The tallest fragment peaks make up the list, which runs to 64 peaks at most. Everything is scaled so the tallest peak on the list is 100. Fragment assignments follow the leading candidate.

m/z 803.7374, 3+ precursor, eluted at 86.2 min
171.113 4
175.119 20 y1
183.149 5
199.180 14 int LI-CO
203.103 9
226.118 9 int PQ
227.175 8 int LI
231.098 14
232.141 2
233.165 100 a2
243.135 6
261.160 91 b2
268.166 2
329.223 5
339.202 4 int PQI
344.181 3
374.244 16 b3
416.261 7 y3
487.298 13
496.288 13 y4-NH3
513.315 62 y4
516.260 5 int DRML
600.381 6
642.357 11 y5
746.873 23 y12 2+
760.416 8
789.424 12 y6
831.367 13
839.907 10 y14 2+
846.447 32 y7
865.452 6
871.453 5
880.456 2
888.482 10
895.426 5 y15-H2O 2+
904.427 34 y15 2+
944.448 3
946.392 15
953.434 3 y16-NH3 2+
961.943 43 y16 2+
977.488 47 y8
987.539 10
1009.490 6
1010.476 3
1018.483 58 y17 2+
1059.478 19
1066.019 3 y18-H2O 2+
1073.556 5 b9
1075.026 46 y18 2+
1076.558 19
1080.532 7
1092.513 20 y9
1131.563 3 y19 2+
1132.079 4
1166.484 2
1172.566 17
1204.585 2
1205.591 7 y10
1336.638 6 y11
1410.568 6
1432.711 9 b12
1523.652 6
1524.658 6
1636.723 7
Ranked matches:
1) FLILDEADRMLDMGFEPQIR, probability 99%
Modified residues: none | Chemical formula: C107H169N27O32S2 | Precursor error: +1.5 ppm | Matched intensity: 75% | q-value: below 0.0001 | From protein: RNA helicase (DPMN_135998, A0A9D4JDD9) | Species: Dreissena polymorpha | Measured neutral mass: 2408.190 Da | Stretches of unproven order: A7-D8, Q18-I19

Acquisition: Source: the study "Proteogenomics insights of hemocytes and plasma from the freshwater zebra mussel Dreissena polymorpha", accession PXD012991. The sample material stems from Dreissena polymorpha. Peptides were produced with trypsin as the protease. The data come from Q Exactive.